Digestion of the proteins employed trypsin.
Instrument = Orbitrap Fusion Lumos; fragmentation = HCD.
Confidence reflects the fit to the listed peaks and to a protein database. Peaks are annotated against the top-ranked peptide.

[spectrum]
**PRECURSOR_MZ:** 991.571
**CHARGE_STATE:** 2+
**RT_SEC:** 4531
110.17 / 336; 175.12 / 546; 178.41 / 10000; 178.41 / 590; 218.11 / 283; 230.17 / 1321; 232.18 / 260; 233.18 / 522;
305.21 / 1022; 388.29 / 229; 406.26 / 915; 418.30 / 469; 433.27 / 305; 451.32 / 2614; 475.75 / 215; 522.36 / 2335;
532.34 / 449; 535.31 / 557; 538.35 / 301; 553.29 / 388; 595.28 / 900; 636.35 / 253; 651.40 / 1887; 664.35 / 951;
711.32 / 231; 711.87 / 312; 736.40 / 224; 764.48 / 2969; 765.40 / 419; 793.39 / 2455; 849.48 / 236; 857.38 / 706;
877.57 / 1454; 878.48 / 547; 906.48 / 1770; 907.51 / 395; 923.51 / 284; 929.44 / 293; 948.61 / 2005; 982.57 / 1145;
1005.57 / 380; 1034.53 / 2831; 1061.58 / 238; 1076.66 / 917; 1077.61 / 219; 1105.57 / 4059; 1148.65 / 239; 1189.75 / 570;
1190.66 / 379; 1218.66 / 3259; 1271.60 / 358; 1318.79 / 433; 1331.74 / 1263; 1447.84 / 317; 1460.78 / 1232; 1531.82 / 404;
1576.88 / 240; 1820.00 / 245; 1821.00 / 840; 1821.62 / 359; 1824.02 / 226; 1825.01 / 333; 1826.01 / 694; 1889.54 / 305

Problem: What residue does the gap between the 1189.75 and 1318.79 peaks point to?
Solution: The peaks are 129.04 apart, matching glutamate (E) with residue mass 129.04.

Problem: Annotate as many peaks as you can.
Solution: 451.32 [y1], 522.36 [y2], 651.40 [y3], 764.48 [y4], 877.57 [y5], 948.61 [y6], 1076.66 [y7], 1189.75 [y8], 1318.79 [y9], 1447.84 [y10], 1576.88 [y11], 406.26 [b1], 535.31 [b2], 664.35 [b3], 793.39 [b4], 906.48 [b5], 1034.53 [b6], 1105.57 [b7], 1218.66 [b8], 1331.74 [b9], 1460.78 [b10], 1531.82 [b11], 636.35 [a3], 765.40 [a4], 878.48 [a5], 1190.66 [a8], 982.57 [prec-H2O++], 305.21 [tag ion]

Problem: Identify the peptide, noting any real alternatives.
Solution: [TMTpro]-TEEELQAILEAK[TMTpro]
Confidence in the match: almost certain

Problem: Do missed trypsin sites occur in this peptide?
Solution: No missed cleavages.

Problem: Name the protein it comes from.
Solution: Suppressor of SWI4 1 homolog (PPAN, Q9NQ55), residues 304 to 315.

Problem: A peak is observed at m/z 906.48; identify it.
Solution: The signal at m/z 906.48 corresponds to b5, namely the first 5 residues (TEEEL), charge 1+.

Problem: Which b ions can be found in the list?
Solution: b1, b2, b3, b4, b5, b6, b7, b8, b9, b10 and b11.